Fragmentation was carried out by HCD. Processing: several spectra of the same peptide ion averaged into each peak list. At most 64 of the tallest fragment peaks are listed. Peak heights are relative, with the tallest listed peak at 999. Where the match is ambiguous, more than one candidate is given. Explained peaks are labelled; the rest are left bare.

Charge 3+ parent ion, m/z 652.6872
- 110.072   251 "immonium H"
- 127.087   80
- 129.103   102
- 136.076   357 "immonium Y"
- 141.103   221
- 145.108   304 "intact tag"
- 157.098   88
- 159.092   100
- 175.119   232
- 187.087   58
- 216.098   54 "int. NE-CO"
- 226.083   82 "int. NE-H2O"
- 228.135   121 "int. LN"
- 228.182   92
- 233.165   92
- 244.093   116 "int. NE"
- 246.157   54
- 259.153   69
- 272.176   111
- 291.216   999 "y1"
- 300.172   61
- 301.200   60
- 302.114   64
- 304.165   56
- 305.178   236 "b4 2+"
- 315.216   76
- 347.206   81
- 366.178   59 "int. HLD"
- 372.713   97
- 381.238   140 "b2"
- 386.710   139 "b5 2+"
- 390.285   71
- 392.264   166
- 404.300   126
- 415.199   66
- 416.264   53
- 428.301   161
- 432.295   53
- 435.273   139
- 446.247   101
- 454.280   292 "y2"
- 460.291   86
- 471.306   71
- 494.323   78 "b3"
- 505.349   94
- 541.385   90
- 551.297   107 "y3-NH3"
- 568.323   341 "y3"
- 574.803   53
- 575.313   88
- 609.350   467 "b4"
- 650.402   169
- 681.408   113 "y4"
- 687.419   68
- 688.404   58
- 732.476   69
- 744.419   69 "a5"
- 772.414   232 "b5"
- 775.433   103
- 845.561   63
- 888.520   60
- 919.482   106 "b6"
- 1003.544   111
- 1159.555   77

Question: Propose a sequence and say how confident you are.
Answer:
  (itraq4)-VHLDYFLNEINYK(itraq4) (confidence 99%)

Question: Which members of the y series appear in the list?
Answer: y1, y2, y3 and y4.

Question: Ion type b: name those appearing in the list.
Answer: b2, b3, b4, b5 and b6.

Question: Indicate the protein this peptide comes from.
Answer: Structural maintenance of chromosomes protein 3 homolog (PFD0685c, Q8I1U7), residues 216 to 228.